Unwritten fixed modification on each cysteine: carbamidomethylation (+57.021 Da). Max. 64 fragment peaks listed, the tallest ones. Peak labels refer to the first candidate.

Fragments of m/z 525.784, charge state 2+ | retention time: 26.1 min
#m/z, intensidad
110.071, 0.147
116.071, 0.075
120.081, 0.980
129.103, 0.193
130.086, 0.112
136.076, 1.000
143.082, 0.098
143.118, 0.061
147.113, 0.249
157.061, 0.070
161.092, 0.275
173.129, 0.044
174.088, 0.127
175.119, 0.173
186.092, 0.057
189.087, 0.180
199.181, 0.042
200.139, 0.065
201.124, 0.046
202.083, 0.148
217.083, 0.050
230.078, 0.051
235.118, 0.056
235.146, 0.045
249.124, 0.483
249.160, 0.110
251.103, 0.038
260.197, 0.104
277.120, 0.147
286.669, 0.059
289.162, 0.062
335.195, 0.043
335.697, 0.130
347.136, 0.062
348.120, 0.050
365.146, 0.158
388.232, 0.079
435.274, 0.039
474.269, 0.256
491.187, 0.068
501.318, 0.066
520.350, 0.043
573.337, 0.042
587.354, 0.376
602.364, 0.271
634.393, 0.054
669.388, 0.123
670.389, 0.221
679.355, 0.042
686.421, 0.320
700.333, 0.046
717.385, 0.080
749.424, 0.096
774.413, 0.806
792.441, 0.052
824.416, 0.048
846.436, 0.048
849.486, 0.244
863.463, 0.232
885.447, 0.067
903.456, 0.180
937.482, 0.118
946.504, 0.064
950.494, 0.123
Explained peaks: {"y1": 175.12, "y4": 474.27, "y5": 587.35, "y6": 686.42, "y7": 849.49, "b2": 202.08, "b3": 365.15, "b3-18": 347.14, "b3-17": 348.12, "a2": 174.09, "imm. Y": 136.08}
Peptide candidates: {"NSYVIGLER": "99%"}
Elemental formula: C46H75N13O15 | Monoisotopic mass: 1049.5506 Da | Explained intensity: 29% | Backbone bonds with an ion: 5 of 8 | Residues whose order the peaks leave open: N1-S2, G6-E8
Probably mixed in: FEGDTLVNR (2+), giving b2 277.12, y2 289.16, y3 388.23, y4 501.32, y5 602.36, y7 774.41, y8 903.46

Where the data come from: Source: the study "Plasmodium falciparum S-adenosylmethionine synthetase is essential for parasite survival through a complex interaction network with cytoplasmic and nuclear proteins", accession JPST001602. Conditions of this sample: organism: Plasmodium falciparum; strain: NF54; extract: streptavidin pull-down of biotinylated proteins; method: nanoLC-MS/MS Orbitrap Exploris 480 DDA positive mode. Proteolysis was carried out with trypsin. Fragmentation = HCD.